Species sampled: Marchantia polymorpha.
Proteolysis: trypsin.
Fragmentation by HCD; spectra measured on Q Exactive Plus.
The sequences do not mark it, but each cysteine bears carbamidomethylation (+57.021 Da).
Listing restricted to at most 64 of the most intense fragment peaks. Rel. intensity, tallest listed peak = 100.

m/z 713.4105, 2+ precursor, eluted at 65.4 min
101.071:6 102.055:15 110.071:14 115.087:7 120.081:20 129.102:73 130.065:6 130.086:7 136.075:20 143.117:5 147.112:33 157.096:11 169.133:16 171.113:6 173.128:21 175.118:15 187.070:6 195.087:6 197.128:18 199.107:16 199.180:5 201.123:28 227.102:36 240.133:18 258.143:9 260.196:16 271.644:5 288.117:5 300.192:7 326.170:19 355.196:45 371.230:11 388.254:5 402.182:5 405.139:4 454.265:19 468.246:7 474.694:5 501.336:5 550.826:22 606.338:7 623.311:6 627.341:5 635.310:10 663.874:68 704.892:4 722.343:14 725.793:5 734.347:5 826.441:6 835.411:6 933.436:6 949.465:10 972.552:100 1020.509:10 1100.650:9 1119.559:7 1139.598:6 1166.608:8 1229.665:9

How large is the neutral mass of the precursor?
It is 1424.806 Da, since (m/z − 1.00728) × 2 gives that value.

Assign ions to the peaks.
101.071 = imm Q, 102.055 = imm E, 129.102 = y1-18, 130.086 = y1-17, 147.112 = y1, 169.133 = a2, 171.113 = internal-PT-28, 197.128 = b2, 199.107 = internal-PT, 227.102 = internal-PE, 240.133 = internal-EK-18, 258.143 = internal-EK, 260.196 = y2, 326.170 = b3, 355.196 = internal-PEK, 371.230 = y3-17, 388.254 = y3, 454.265 = b4, 501.336 = y4, 550.826 = y9^2, 606.338 = y10-18^2, 663.874 = y11^2, 704.892 = p-17^2, 972.552 = y8, 1100.650 = y9

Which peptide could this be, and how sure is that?
VPEKPTCLLQLK
ID confidence: 99%

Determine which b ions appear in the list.
b2, b3 and b4.

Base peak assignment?
For m/z 972.552, the assignment is y8: the last 8 residues (PTCLLQLK), charge 1+.

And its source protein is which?
leucine--tRNA ligase (AXG93_2423s1010, A0A176VR86), residues 370 to 381; number of other genes with the same peptide: 1.

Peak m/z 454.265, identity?
At m/z 454.265 the ion is b4, which denotes the first 4 residues (VPEK), charge 1+.